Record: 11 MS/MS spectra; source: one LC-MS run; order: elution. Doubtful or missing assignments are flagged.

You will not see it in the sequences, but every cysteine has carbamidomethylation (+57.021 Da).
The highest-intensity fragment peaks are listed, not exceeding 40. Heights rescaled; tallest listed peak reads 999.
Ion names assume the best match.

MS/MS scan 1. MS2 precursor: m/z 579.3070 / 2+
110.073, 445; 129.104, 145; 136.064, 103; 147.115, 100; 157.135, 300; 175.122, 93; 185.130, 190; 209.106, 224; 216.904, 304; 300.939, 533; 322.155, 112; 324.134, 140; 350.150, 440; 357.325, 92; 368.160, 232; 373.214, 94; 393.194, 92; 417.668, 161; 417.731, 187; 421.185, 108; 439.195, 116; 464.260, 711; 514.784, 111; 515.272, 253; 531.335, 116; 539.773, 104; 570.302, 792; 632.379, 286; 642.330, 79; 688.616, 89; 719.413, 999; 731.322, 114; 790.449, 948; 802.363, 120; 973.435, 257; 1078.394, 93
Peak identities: 175.122 -> y1 | 531.335 -> y5 | 632.379 -> y6 | 719.413 -> y7 | 790.449 -> y8 | 464.260 -> y9 2+ | 514.784 -> y10 2+ | 368.160 -> b3 | 439.195 -> b4 | 350.150 -> b3-H2O | 421.185 -> b4-H2O | 570.302 -> prec-H2O 2+ | 157.135 -> internal IA-CO | 185.130 -> internal IA | 209.106 -> internal HA | 110.073 -> imm H
First choice: ETHASTATIAR
Match probability: 0.99
Modifications: none | Molecular formula: C47H80N16O18 | Matched intensity: 66% | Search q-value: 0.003

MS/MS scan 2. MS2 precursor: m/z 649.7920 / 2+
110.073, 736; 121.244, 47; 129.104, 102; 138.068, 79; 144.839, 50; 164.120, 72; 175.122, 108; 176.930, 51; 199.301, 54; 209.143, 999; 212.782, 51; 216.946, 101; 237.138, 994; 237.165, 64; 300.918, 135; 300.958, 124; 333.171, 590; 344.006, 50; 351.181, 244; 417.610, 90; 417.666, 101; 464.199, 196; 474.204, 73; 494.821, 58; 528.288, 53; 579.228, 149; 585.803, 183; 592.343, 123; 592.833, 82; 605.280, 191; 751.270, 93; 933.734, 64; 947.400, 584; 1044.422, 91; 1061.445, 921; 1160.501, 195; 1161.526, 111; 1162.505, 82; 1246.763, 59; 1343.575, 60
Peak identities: none made
First choice: unknown

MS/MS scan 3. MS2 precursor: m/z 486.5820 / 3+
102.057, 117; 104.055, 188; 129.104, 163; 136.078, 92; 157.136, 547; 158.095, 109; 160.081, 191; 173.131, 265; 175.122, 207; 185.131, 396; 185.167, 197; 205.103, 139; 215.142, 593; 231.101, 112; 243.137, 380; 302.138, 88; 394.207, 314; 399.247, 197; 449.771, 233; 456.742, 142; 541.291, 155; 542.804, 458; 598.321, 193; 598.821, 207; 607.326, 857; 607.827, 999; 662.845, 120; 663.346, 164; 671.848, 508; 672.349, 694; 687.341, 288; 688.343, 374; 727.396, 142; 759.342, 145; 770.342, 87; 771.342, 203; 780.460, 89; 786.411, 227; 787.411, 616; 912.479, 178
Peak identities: none made
First choice: no peptide assigned

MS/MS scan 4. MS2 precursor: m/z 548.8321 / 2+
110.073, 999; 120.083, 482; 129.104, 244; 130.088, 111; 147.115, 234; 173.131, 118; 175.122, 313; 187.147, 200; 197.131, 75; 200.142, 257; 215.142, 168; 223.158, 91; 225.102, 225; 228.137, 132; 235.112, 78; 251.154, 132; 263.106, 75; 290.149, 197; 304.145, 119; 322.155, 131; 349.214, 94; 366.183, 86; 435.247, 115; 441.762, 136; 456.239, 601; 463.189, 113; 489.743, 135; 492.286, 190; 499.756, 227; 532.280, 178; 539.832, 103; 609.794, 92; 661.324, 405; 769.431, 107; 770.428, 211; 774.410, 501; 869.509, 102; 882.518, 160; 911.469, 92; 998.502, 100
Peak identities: 147.115 -> y1 | 769.431 -> y6 | 882.518 -> y7 | 441.762 -> y7 2+ | 492.286 -> y8 2+ | 215.142 -> b2 | 129.104 -> y1-H2O | 130.088 -> y1-NH3 | 197.131 -> b2-H2O | 187.147 -> a2 | 366.183 -> internal DLH | 110.073 -> imm H
First choice: LTLEKDLHK
Match probability: 0.75

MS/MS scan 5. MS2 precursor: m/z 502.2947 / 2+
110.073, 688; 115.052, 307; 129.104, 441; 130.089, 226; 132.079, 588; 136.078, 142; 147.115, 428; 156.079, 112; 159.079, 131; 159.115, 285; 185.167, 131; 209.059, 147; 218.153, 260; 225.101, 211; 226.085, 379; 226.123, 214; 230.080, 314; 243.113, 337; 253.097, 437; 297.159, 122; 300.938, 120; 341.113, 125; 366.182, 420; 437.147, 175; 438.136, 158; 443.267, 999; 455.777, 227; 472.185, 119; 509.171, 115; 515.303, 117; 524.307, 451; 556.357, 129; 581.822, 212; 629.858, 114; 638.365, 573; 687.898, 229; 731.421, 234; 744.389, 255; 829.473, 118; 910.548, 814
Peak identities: 147.115 -> y1 | 744.389 -> b6 | 130.089 -> y1-NH3 | 297.159 -> b3-H2O
First choice: KEGCRIIK
Match probability: 0.30
Lower-ranked matches: ISLTEDVVK - 0.05
Another sequence also explains some of the peaks.

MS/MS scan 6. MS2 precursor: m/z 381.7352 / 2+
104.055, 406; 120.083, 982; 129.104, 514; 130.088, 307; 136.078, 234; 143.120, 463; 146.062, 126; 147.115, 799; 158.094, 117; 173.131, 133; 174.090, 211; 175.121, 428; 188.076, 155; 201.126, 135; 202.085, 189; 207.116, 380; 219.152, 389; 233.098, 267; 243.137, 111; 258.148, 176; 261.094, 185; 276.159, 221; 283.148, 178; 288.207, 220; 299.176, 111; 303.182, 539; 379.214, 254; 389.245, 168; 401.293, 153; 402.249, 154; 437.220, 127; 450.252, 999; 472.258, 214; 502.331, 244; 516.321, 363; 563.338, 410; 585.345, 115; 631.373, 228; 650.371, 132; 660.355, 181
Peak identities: 147.115 -> y1 | 516.321 -> y5 | 130.088 -> y1-NH3 | 201.126 -> y2-NH3 | 219.152 -> a2 | 120.083 -> imm F
First choice: FVANIAK
Match probability: 0.30

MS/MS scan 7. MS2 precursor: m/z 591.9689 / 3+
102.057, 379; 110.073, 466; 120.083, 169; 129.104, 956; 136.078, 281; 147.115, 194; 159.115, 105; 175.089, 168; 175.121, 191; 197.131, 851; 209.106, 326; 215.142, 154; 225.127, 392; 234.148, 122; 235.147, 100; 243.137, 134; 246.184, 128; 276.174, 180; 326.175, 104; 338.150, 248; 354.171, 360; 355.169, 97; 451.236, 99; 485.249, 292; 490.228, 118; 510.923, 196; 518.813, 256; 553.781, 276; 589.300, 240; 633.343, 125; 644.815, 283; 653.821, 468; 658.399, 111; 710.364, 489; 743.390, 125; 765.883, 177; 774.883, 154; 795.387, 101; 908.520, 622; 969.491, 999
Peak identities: 175.121 -> y1 | 743.390 -> y5 | 225.127 -> y3-NH3 2+ | 120.083 -> imm F | 136.078 -> imm Y
First choice: TAYGYTNFLNYKYR
Match probability: 0.35
Lower-ranked matches: YNPFELDGEKSYRR - 0.05
Another sequence also explains some of the peaks.

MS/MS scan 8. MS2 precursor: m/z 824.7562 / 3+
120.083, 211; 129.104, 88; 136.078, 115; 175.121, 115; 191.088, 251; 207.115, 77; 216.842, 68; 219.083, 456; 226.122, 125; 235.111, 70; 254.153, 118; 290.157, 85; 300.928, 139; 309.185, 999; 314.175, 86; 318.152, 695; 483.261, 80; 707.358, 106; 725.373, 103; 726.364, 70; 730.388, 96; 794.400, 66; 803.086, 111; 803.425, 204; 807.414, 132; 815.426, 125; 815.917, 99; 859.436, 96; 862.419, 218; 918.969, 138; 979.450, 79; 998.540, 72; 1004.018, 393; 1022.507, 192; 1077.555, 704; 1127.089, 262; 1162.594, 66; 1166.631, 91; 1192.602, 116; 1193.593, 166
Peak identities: none made
First choice: unidentified

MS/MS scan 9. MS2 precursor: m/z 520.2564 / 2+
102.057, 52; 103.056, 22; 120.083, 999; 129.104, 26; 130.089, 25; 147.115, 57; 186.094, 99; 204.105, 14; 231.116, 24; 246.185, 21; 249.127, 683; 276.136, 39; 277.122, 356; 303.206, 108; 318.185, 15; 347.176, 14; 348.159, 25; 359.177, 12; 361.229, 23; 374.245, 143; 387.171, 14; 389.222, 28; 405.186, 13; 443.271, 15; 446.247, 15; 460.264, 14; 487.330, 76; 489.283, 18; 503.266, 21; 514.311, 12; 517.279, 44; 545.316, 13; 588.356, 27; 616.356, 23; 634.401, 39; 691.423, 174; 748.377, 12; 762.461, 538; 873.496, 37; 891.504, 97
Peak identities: none made
First choice: unidentified

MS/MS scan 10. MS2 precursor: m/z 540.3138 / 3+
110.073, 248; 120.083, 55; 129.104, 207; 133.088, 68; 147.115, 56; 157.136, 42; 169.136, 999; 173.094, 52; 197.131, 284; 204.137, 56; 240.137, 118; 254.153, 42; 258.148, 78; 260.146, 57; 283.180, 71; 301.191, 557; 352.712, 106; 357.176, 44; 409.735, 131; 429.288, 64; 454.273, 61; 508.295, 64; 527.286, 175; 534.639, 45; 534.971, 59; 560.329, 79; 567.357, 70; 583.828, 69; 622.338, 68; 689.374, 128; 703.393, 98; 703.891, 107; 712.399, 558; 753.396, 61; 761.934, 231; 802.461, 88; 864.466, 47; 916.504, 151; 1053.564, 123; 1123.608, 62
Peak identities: none made
First choice: no peptide assigned

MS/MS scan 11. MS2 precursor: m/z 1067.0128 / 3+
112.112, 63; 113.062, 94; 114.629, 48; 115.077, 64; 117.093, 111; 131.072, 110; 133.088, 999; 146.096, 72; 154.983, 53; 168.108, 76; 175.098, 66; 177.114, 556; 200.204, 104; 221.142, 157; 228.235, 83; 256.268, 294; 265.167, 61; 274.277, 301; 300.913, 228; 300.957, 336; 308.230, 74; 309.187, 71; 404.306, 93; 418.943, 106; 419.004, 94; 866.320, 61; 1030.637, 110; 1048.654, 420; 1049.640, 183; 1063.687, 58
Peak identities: none made
First choice: no confident match

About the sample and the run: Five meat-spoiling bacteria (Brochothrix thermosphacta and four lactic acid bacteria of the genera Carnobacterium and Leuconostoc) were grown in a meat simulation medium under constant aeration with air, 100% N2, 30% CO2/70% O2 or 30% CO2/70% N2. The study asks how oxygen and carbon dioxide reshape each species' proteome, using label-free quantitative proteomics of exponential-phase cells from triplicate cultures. Sample conditions: material: bacterial cells; medium: meat simulation medium; time: exponential growth phase. Proteolytic enzyme: trypsin. Fragmentation was carried out by HCD, with Q Exactive HF-X as the instrument.